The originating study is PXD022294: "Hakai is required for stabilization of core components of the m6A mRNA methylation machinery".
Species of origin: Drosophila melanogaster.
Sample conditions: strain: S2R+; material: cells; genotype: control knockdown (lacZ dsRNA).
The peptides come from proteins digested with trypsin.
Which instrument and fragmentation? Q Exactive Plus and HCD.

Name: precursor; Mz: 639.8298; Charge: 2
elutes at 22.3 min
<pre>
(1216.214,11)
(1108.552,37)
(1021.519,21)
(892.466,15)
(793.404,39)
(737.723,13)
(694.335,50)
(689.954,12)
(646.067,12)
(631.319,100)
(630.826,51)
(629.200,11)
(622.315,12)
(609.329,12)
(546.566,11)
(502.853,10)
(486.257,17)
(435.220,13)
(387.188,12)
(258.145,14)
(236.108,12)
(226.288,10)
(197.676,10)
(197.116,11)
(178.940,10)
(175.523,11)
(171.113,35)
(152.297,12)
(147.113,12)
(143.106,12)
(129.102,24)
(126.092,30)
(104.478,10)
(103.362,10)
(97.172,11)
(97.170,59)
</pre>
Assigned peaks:
y1 +K	147.113
y4 +SNS	435.220
y7 +ATS	694.335
y8 +V	793.404
y9 +V	892.466
y10 +E	1021.519
y11 +S	1108.552
b1 +[Acetyl]-K	171.113
b2 +S	258.145
b3 +E	387.188
b4 +V	486.257
y1-H2O	129.102
precursor-H2O++	630.826
precursor-NH3++	631.319
Shortlist:
* [Acetyl]-KSEVVATSSNSK (highly likely, 85%)
Formula: C52H91N15O22
Mass error: -1.0 ppm
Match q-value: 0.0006
Source protein: Chromatin-remodeling complex ATPase chain Iswi (Iswi, Q24368)
Protein positions: 1012-1023
Measured neutral mass: 1277.645 Da
Order not fixed by the main ion series: A6-S8, S9-S11